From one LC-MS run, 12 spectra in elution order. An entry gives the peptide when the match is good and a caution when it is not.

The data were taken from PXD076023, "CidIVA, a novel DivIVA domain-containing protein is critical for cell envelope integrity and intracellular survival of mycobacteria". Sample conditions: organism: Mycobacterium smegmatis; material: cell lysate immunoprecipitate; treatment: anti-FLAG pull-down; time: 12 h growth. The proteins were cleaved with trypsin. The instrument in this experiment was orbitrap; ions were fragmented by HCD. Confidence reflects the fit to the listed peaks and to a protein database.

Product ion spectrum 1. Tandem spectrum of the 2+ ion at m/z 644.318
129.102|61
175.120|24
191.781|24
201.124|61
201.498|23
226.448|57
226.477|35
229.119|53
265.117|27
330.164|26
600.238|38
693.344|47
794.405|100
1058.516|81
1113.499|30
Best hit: VETYTTTTSGAR selected as M+1
Chance of being right: 90%
Fragment ions: y1 = 175.120; a2 = 201.124; b2 = 229.119; TY internal = 265.117; b3 = 330.164; y8 = 794.405; y10 = 1058.516

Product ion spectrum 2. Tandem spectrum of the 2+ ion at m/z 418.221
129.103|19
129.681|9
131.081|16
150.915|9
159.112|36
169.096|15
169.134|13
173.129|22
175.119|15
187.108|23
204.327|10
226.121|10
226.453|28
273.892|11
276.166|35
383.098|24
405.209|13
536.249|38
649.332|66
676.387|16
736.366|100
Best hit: VSLMETR
Chance of being right: 99%
Fragment ions: a2 = 159.112; b2-H2O = 169.096; y1 = 175.119; b2 = 187.108; y2 = 276.166; y3 = 405.209; y4 = 536.249; y5 = 649.332; y6 = 736.366

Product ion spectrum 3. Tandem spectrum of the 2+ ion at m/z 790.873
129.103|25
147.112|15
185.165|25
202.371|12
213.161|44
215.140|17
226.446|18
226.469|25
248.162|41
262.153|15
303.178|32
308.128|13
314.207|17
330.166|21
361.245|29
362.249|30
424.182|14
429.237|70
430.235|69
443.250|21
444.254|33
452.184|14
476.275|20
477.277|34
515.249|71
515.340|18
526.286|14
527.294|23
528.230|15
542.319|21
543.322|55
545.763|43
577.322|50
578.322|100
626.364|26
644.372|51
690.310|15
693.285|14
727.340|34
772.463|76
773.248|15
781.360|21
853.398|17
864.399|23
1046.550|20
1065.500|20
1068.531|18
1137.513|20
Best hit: VTLETGDHPDPDAGR selected as M+1
Chance of being right: 99%
Fragment ions: y3 = 303.178; b3 = 314.207; y8-NH3^2+ = 424.182; b4 = 443.250; y5 = 515.249; b5-H2O = 526.286; b5-H2O isotope = 527.294; y13^2+ = 690.310; y7 = 727.340; prec-H2O^2+ = 781.360; b8 = 853.398; y8 = 864.399; b10 = 1065.500; y11 = 1137.513

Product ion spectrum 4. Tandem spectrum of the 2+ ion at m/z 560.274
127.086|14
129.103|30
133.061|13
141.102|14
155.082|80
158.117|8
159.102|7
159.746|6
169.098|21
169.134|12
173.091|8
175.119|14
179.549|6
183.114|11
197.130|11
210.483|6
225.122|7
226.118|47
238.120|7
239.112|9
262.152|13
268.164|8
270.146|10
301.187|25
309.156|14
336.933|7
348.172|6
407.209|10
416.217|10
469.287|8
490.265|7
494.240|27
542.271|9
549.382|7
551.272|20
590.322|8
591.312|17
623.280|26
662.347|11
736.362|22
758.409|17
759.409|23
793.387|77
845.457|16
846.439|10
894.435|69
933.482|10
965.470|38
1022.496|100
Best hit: PGATGLESTMR
Chance of being right: 99%
Fragment ions: a2 = 127.086; b2 = 155.082; AT internal = 173.091; y1 = 175.119; b3 = 226.118; b4-H2O = 309.156; y3 = 407.209; y4 = 494.240; prec-H2O^2+ = 551.272; y5 = 623.280; y6 = 736.362; y7 = 793.387; y8 = 894.435; y9 = 965.470; y10 = 1022.496

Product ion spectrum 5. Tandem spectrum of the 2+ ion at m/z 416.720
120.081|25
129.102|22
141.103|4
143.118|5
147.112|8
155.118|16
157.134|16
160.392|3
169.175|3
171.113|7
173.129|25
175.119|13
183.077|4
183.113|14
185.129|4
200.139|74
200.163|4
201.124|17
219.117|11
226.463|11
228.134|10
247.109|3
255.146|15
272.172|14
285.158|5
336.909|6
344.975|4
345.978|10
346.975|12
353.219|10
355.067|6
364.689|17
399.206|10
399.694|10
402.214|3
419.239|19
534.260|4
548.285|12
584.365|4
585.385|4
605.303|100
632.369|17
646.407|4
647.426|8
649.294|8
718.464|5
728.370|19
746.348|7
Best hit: NLGEFPR
Chance of being right: 98%
Fragment ions: Imm-F = 120.081; LG-CO internal = 143.118; LG internal = 171.113; y1 = 175.119; a2 = 200.139; b2 = 228.134; y2-NH3 = 255.146; y2 = 272.172; b3 = 285.158; y3-NH3 = 402.214; y3 = 419.239; y4 = 548.285; y5 = 605.303

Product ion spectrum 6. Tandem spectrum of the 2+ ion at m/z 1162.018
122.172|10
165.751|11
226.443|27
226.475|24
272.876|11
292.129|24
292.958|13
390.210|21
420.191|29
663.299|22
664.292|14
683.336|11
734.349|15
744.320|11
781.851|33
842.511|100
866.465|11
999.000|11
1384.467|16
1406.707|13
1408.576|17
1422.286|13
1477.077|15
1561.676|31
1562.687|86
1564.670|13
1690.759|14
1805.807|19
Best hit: YQQVNGAPGPDQ(deam)TTMATGDAGSR
Chance of being right: 75%
Fragment ions: b2 = 292.129; y4 = 390.210; b3 = 420.191; y7 = 663.299; y8 = 734.349; b7-NH3 = 744.320; y16^2+ = 781.851; y14 = 1408.576; y16 = 1562.687; y18 = 1690.759

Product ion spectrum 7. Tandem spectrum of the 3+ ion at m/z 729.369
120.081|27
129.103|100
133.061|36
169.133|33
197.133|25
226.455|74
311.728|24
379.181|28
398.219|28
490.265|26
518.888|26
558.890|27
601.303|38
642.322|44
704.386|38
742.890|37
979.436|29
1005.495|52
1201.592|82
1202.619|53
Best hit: LFHSSEPGKPVDDATITVDR selected as M+2
Chance of being right: 80%
Fragment ions: Imm-F = 120.081; b3 = 398.219; y4 = 490.265; y11^2+ = 601.303; y6 = 704.386; y9 = 1005.495; y11 = 1201.592

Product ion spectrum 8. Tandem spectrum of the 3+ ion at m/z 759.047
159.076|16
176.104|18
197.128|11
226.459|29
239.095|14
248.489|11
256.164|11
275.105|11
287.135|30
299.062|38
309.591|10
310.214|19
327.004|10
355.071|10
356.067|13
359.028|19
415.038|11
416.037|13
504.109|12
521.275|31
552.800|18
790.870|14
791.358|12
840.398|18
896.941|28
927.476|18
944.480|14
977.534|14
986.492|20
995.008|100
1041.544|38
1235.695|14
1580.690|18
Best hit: TGQPVLVGTHDVAESEELHEK
Chance of being right: 90%
Fragment ions: b2 = 159.076; b3 = 287.135; PVL internal = 310.214; y14^2+ = 790.870; y15^2+ = 840.398; y16^2+ = 896.941; y18-NH3^2+ = 986.492; y18^2+ = 995.008

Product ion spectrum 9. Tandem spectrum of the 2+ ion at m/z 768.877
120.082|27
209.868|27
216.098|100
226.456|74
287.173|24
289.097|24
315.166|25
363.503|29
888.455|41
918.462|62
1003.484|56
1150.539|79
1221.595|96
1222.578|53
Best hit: SGAVAFDSNQAEIAR selected as M+1
Chance of being right: 90%
Fragment ions: Imm-F = 120.082; b3 = 216.098; a4 = 287.173; b4 = 315.166; y8 = 888.455; y9 = 1003.484; y10 = 1150.539; y11 = 1221.595

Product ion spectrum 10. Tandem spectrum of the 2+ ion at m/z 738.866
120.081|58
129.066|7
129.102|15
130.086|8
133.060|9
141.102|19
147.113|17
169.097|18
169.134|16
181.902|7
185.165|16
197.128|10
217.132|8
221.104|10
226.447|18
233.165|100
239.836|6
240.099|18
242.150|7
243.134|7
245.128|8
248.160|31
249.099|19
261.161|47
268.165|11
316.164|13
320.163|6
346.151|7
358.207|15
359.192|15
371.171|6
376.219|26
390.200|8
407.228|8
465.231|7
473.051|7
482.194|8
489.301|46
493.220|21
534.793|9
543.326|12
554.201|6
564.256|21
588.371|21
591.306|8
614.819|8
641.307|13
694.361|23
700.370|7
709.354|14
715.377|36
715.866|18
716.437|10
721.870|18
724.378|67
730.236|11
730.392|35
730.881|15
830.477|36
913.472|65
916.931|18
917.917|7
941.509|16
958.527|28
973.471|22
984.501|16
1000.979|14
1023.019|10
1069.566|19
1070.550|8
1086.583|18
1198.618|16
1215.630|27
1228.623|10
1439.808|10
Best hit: Q(-nh3)HPFAPASDTPGLR
Chance of being right: 40%
Fragment ions: Imm-F = 120.081; a2 = 221.104; b2 = 249.099; b3 = 346.151; b4 = 493.220; y5 = 543.326; b5 = 564.256; y12^2+ = 614.819; y9 = 913.472; y10 = 984.501; y12 = 1228.623

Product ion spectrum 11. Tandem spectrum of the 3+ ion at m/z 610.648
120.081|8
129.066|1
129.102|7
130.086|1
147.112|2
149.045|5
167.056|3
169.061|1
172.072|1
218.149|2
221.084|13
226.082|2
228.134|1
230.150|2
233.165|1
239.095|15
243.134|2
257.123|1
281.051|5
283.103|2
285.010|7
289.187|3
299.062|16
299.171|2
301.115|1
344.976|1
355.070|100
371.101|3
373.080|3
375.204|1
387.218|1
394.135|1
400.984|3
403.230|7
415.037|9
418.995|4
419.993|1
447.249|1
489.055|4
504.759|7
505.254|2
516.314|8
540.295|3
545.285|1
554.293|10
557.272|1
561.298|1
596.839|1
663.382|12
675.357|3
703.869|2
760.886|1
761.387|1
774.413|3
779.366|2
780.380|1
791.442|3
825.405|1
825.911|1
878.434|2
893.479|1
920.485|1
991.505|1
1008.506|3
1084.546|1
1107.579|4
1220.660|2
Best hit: KALEGTDISAIKSAM(ox)EK + a sodium ion in place of a proton (+21.982 Da) (site open)
Chance of being right: 25%
Fragment ions: y1-H2O = 129.102; y1-NH3 = 130.086; y1 = 147.112; y8^2+ = 447.249; b10^2+ = 504.759; b11^2+ = 561.298; y8 = 893.479; b10 = 1008.506

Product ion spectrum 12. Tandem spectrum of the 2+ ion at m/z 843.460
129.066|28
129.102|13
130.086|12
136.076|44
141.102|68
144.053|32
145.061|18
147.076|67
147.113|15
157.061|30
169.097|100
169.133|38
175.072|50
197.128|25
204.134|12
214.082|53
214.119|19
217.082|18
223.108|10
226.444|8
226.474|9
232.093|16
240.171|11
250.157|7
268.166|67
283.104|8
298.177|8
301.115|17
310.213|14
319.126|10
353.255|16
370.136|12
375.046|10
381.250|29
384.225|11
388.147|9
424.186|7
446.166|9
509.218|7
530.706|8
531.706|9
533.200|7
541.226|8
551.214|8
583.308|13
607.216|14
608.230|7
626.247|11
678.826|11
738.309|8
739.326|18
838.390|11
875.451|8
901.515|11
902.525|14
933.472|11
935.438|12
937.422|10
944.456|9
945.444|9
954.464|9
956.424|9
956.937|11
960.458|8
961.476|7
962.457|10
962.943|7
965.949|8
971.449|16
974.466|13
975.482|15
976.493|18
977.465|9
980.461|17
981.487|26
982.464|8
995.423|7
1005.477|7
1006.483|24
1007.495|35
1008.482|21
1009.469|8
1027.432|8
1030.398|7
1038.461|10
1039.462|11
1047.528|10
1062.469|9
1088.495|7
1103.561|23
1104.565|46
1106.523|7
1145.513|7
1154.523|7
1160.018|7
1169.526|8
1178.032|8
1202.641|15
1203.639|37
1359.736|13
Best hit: VNIGVVGATGQ(deam)VGQVMR
Chance of being right: 30%
Close rivals: VNIGVVGATGQVGQ(deam)VMR 30%
Fragment ions for the leading candidate: b2 = 214.119; b4 = 384.225; y8 = 875.451; y9 = 976.493; y10 = 1047.528; y11 = 1104.565; y12 = 1203.639; y14 = 1359.736